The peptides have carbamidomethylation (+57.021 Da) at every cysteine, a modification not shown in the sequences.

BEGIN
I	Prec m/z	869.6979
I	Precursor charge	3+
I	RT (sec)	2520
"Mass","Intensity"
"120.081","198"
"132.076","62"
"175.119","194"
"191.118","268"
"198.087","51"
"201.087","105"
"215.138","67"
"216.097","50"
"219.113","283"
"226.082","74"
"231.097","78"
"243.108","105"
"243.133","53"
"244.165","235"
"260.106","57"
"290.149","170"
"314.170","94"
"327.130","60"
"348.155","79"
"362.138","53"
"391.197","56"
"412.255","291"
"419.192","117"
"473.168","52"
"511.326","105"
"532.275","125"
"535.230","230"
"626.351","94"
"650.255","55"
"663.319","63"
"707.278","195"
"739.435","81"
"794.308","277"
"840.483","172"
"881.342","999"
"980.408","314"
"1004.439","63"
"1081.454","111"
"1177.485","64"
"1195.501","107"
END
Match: AFAELMETEMMQNTVSSGDNMDR (99%)
Mods: none | Theoretical neutral mass: 2606.0757 Da | Share of listed intensity explained: 79% | Bonds covered: 14 of 22 | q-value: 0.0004 | Measured neutral mass: 2606.072 Da | Stretches of unproven order: A1-F2, E7-Q12, N20-D22
Fragment assignments: 175.119 = y1 +R, 535.230 = y4 +NMD, 650.255 = y5 +D, 707.278 = y6 +G, 794.308 = y7 +S, 881.342 = y8 +S, 980.408 = y9 +V, 1081.454 = y10 +T, 1195.501 = y11 +N, 219.113 = b2 +AF, 290.149 = b3 +A, 419.192 = b4 +E, 532.275 = b5 +L, 663.319 = b6 +M, 1177.485 = y11-H2O, 1004.439 = b9-H2O, 191.118 = a2, 391.197 = a4, 198.087 = internal-NT-H2O, 201.087 = internal-AE, 215.138 = internal-EL-CO, 216.097 = internal-NT, 231.097 = internal-ET, 243.108 = internal-QN, 243.133 = internal-EL, 260.106 = internal-MQ, 314.170 = internal-AEL, 348.155 = internal-FAE, 362.138 = internal-MET, 120.081 = imm(F)

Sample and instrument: Proteins were subjected to digestion with trypsin. The peptides were measured on Orbitrap Fusion.